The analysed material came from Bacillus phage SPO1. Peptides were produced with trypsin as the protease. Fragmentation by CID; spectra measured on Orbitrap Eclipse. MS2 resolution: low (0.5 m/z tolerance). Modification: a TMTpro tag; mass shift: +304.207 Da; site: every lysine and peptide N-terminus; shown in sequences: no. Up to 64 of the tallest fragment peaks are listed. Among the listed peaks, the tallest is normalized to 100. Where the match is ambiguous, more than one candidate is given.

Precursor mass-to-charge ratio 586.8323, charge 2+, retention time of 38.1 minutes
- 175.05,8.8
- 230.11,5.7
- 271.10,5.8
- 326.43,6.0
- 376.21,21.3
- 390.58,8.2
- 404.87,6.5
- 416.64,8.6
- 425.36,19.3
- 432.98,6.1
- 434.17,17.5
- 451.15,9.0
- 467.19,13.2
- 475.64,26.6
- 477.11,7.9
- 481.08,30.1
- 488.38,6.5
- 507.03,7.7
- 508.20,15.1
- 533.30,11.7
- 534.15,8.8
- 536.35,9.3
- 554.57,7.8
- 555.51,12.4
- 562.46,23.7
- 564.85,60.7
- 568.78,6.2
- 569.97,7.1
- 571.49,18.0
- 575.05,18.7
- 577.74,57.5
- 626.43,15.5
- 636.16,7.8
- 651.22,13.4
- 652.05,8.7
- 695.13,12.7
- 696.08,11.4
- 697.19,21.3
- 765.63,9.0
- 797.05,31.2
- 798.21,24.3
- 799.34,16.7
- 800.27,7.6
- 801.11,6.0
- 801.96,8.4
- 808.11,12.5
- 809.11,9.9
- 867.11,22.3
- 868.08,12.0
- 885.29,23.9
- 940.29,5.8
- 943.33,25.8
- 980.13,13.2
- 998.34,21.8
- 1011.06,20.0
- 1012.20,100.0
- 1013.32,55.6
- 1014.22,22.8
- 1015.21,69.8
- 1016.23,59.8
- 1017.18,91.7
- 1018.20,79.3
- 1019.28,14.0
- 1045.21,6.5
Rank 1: ATGYTSIR
Conf.: almost certain
Elemental formula: C45[13C]7H86N12[15N]2O16 | Theoretical neutral mass: 1171.6522 Da | Precursor error: -1.8 ppm | Bonds covered: 6 of 7 | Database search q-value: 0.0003 | Order taken from the database: T5-S6
Assigned peaks: y1 (175.05) | y7 (797.05) | b1 (376.21) | b2 (477.11) | b3 (534.15) | b4 (697.19) | b6 (885.29) | b7 (998.34) | y2-NH3 (271.10) | precursor-H2O²⁺ (577.74)